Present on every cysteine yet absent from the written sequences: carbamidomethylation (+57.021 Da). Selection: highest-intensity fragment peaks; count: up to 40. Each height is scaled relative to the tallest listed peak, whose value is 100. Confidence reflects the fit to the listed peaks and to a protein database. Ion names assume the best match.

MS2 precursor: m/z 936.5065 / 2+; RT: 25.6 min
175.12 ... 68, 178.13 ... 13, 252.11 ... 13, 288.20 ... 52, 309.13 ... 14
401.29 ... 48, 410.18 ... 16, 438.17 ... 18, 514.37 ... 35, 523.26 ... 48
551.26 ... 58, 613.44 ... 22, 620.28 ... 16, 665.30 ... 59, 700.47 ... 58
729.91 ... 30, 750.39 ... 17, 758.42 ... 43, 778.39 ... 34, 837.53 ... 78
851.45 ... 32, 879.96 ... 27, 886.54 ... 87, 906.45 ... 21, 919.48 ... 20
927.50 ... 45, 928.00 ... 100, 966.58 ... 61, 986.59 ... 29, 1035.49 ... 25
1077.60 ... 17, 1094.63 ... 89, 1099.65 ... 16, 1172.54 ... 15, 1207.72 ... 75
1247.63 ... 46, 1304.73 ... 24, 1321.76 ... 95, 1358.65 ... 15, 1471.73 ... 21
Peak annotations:
928.00	prec-NH3++
1321.76	y11+
1094.63	y9+
837.53	y7+
1207.72	y10+
175.12	y1+
966.58	y8+
665.30	b7+
551.26	b6+
700.47	y6+
288.20	y2+
523.26	a6+
401.29	y3+
927.50	prec-H2O++
758.42	y13++
514.37	y4+
778.39	b8+
851.45	y15++
729.91	y12++
879.96	y16++
1035.49	b10+
1304.73	y11-NH3+
613.44	y5+
1471.73	b14+
906.45	b9+
438.17	internal EGHN
750.39	a8+
1077.60	y9-NH3+
1358.65	b13+
1172.54	b11+
309.13	internal GHN
252.11	internal HN
Top candidate: IGGEGHNLQEHSVILIR
Confidence: high
Elemental formula: C81H134N26O25
Calculated mass: 1871.0013 Da
Precursor mass error: -1.5 ppm
Matched intensity: 85%
Cleavages seen: 15 of 16
Precursor neutral mass: 1870.998 Da
Specificity: one end was not made by the enzyme

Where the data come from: Sample details: method: data-dependent acquisition. Protease: trypsin. These are HCD spectra.